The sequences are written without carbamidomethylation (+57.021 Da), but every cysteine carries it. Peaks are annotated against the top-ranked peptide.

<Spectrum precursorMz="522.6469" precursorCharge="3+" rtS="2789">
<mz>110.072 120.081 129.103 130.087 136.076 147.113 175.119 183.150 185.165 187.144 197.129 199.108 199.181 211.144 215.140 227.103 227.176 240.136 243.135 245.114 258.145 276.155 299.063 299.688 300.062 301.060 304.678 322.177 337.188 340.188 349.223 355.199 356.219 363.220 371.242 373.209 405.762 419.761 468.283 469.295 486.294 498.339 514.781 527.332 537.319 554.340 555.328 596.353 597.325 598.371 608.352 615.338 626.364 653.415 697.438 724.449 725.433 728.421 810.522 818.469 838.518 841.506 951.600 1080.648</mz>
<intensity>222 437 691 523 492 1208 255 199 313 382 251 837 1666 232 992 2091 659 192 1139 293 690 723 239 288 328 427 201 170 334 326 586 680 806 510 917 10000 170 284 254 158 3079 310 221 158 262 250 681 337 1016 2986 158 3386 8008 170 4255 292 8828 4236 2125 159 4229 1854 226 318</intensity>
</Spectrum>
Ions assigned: 373.209: y3; 725.433: b7; 626.364: b6; 697.438: a7; 728.421: y6; 838.518: b8; 615.338: y5; 486.294: y4; 598.371: a6; 810.522: a8; 227.103: internal PE; 841.506: y7; 199.181: internal LI-CO; 147.113: y1; 243.135: internal IE; 597.325: y5-H2O; 215.140: b2; 371.242: b3; 199.108: internal PE-CO; 356.219: internal LIE; 276.155: y2; 129.103: y1-H2O; 258.145: y2-H2O; 555.328: b5; 355.199: y3-H2O; 227.176: internal LI; 130.087: y1-NH3; 363.220: b7 2+; 187.144: a2; 340.188: internal ELP; 1080.648: b10; 419.761: b8 2+; 537.319: b5-H2O; 468.283: y4-H2O; 197.129: b2-H2O; 211.144: internal LP; 951.600: b9; 304.678: b6-H2O 2+; 183.150: internal LP-CO; 322.177: internal ELP-H2O; 608.352: b6-H2O; 527.332: a5
Best candidate: TLRPSAVLIELPEK, probability 99%
Chemical formula: C71H124N18O21 | Calculated monoisotopic mass: 1564.9188 Da | Mass error: +0.0 ppm | Bonds covered: 11 of 13 | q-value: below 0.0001 | Order not fixed by the main ion series: T1-L2, P4-S5

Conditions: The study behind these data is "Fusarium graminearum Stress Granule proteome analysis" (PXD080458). Species: Fusarium graminearum. The sample: extract: stress granule-enriched fraction. Protein cleavage by trypsin. Instrument | Q Exactive.